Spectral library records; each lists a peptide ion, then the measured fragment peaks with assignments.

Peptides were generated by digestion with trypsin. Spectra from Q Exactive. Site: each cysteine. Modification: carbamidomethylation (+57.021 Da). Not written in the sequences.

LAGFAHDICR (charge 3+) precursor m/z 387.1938
80.52 | 21
84.04 | 130
84.08 | 160
86.10 | 1000 imm. L/I
101.07 | 33 int(AG-CO)
102.06 | 42
110.07 | 158 imm. H
112.09 | 14 imm. R-NH3
113.07 | 18
120.08 | 311 imm. F
129.07 | 21 int(AG)
129.10 | 120
130.09 | 75
133.04 | 18 imm. C(cam)
136.08 | 23
141.07 | 22
143.12 | 21
147.11 | 69
157.06 | 13
157.13 | 201 a2+
159.08 | 24
167.09 | 24
173.09 | 19
175.12 | 170 y1+
177.10 | 102 int(GF-CO)
181.11 | 30 int(AH-CO)
185.13 | 36 b2+
185.17 | 16
192.08 | 14
199.18 | 47
201.12 | 58 int(DI-CO)
205.10 | 67 int(GF)
209.10 | 58 int(AH)
213.16 | 27
227.18 | 17
229.12 | 12 int(DI)
231.11 | 16
239.55 | 43
242.15 | 20 b3+
244.11 | 14
253.09 | 43 int(HD)
256.09 | 12
259.12 | 39
260.20 | 15
262.05 | 19
270.12 | 11
270.56 | 18
274.12 | 18 int(IC)
276.13 | 67 int(AGF)
288.13 | 15
307.14 | 44
315.11 | 17
315.18 | 24
317.18 | 58
318.12 | 26 y2-NH3+
324.13 | 23 int(AHD)
328.08 | 14
333.19 | 14
335.15 | 32 y2+
339.11 | 19
341.19 | 11
355.62 | 15
368.66 | 27
370.62 | 15
380.84 | 23
398.21 | 20
420.23 | 58
428.19 | 12
448.23 | 220 y3+
451.19 | 11
459.72 | 18 y7++
461.27 | 29
475.20 | 11
477.72 | 20
478.22 | 11
528.22 | 19
533.31 | 51
546.24 | 13 y4-NH3+
547.31 | 12
563.26 | 441 y4+
586.28 | 23
587.28 | 40
599.26 | 17
604.34 | 20
627.15 | 28
640.29 | 11
646.39 | 20
700.32 | 706 y5+
703.39 | 12
743.37 | 27
767.24 | 38
771.36 | 349 y6+
853.32 | 171
885.42 | 31
966.40 | 81
975.45 | 110 y8+
994.43 | 13
1011.47 | 72
1029.47 | 37 y9-NH3+
1046.48 | 46 y9+
Conf.: 99%

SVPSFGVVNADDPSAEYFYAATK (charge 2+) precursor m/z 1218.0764
167.08 | 82 int(PS-H2O)
185.09 | 106 int(PS)
199.94 | 56
202.12 | 20
205.10 | 16 int(FG)
207.11 | 12
230.15 | 16 y2-H2O+
248.16 | 67 y2+
266.15 | 15 b3-H2O+
283.14 | 15 int(YF-CO)
286.16 | 11
292.13 | 25 int(SFG)
304.17 | 103 int(FGV)
311.14 | 17 int(YF)
314.15 | 142 int(PSF-H2O)
319.20 | 67 y3+
325.19 | 12
332.16 | 50 int(PSF)
335.17 | 19
363.20 | 13
371.17 | 48
373.19 | 46
375.24 | 15
385.17 | 81 int(PSAE)
389.18 | 273 int(PSFG)
390.23 | 128 y4+
391.20 | 41 int(SFGV)
401.18 | 45
406.21 | 31
458.20 | 17
460.26 | 248
470.24 | 81
472.26 | 11
482.24 | 32
488.25 | 327 int(PSFGV)
500.20 | 10
500.25 | 18 b5-H2O+
520.24 | 14
530.23 | 12
539.26 | 20
548.23 | 77 int(PSAEY)
553.30 | 202 y5+
557.27 | 140 b6-H2O+
559.32 | 92
569.31 | 59
575.28 | 12 b6+
587.32 | 177 int(PSFGVV)
605.21 | 11
615.22 | 12
628.35 | 12
656.34 | 99 b7-H2O+
667.31 | 22
674.35 | 21 b7+
678.28 | 11
684.34 | 20
686.27 | 12
695.30 | 40 int(PSAEYF)
700.37 | 214 y6+
703.66 | 10
772.40 | 46
783.28 | 16
810.33 | 24
821.99 | 10
849.33 | 11
858.38 | 14
863.43 | 133 y7+
883.48 | 23
887.43 | 73
907.35 | 13
925.35 | 20
929.41 | 30
985.43 | 13
992.47 | 110 y8+
996.40 | 15
1000.44 | 14
1001.46 | 16
1002.45 | 141
1063.51 | 39 y9+
1110.43 | 15
1125.01 | 16 y21++
1151.54 | 15
1209.50 | 13
1229.58 | 79 y11-H2O+
1247.59 | 1000 y11+
1345.59 | 17 y12-NH3+
1362.62 | 172 y12+
1386.61 | 68
1477.65 | 226 y13+
1548.68 | 195 y14+
1560.65 | 15
1645.70 | 64 y15-NH3+
1662.73 | 338 y15+
1744.79 | 23 y16-NH3+
1761.80 | 229 y16+
1763.79 | 58
1917.91 | 27 y18+
2250.04 | 84
2264.79 | 17
2419.86 | 28
Conf.: 99%

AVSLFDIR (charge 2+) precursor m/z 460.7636
66.26 | 12
69.07 | 33
72.08 | 556 imm. V
73.48 | 13
74.06 | 58
80.40 | 24
80.40 | 46
80.40 | 39
80.41 | 15
84.04 | 47
84.08 | 188
86.10 | 1000 imm. L/I
97.04 | 16
97.05 | 14
99.72 | 11
101.07 | 27
102.06 | 48
110.07 | 109
117.10 | 12
120.08 | 186 imm. F
129.10 | 241
130.07 | 103
130.09 | 76
133.51 | 15
136.08 | 359
139.12 | 154
143.12 | 380 a2+
147.11 | 86
153.27 | 11
156.11 | 13
158.09 | 12 y1-NH3+
159.11 | 13
170.06 | 20
171.11 | 118 b2+
173.13 | 124 int(SL-CO)
175.12 | 116 y1+
183.15 | 21
185.16 | 34
187.14 | 28
197.13 | 14
198.69 | 13
198.71 | 66
198.72 | 74
198.73 | 65
198.74 | 26
201.12 | 58 int(SL)
207.11 | 81
213.16 | 16
231.27 | 13
240.13 | 30 b3-H2O+
244.17 | 67
258.14 | 27 b3+
261.16 | 32 int(LF)
262.14 | 24
268.97 | 20
271.18 | 31 y2-NH3+
272.82 | 15
288.20 | 450 y2+
294.18 | 23
302.85 | 15
302.90 | 18
310.18 | 16
316.15 | 16
317.18 | 38
330.17 | 21
355.42 | 17
370.63 | 17
377.20 | 16
386.21 | 18
391.68 | 17
391.71 | 49
391.73 | 39
391.76 | 21
394.91 | 16
397.53 | 23
397.58 | 21
397.95 | 16
399.23 | 26
403.23 | 26 y3+
414.77 | 18
446.26 | 19
452.72 | 22
463.22 | 22 int(SLFD)
469.53 | 24
526.46 | 21
550.30 | 96 y4+
577.74 | 23
579.17 | 21
591.74 | 85
660.38 | 87
663.38 | 27 y5+
750.42 | 363 y6+
754.78 | 29
Conf.: 99%

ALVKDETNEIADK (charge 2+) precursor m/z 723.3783
101.07 | 43
101.11 | 23 imm. K
102.06 | 31 imm. E
129.10 | 653 y1-H2O+
130.09 | 84 y1-NH3+
136.08 | 93
141.10 | 44
146.06 | 24
147.11 | 136 y1+
157.13 | 305 a2+
169.10 | 71
175.12 | 45
185.13 | 465 b2+
185.16 | 23
186.12 | 12
200.01 | 38
226.12 | 61
228.17 | 104 int(VK)
233.09 | 40
239.18 | 25
244.09 | 30 int(NE)
244.13 | 60 y2-H2O+
250.12 | 230
262.14 | 218 y2+
269.16 | 13
272.12 | 20
278.11 | 31
284.20 | 36 b3+
297.16 | 228
300.16 | 15 int(IAD)
332.19 | 12
333.18 | 257 y3+
343.20 | 16 int(VKD)
345.14 | 42 int(ETN)
357.18 | 16 int(NEI)
375.17 | 25
382.24 | 13
410.24 | 46
431.24 | 16
436.23 | 57 b8++
446.26 | 156 y4+
456.17 | 13
460.17 | 12 int(DETN)
492.26 | 67
497.27 | 11
500.75 | 12 b9++
527.32 | 60 b5+
551.26 | 13
575.30 | 55 y5+
576.79 | 18
582.28 | 16
585.31 | 99
588.26 | 11
589.21 | 149
610.33 | 14
616.32 | 57
656.36 | 18 b6+
673.34 | 223
684.28 | 15
689.35 | 81 y6+
699.29 | 19
700.28 | 40
702.29 | 29
717.30 | 115
739.39 | 15
743.34 | 20
757.41 | 18 b7+
760.37 | 535
790.39 | 151 y7+
799.35 | 14
802.40 | 14
812.38 | 14
816.37 | 39
830.39 | 76
854.43 | 18 b8-NH3+
871.45 | 21 b8+
873.45 | 377
901.43 | 95 y8-H2O+
919.44 | 206 y8+
929.46 | 57
965.46 | 15
972.50 | 13 a9+
983.48 | 97
1000.50 | 119 b9+
1001.51 | 318
1016.45 | 141 y9-H2O+
1034.46 | 807 y9+
1055.52 | 29
1072.55 | 175
1113.57 | 17 b10+
1115.52 | 15
1144.54 | 19 y10-H2O+
1145.54 | 80 y10-NH3+
1151.59 | 13
1162.56 | 1000 y10+
1169.60 | 543
1247.76 | 13
1261.63 | 356 y11+
1299.64 | 14 b12+
1445.75 | 255 p+
Conf.: 99%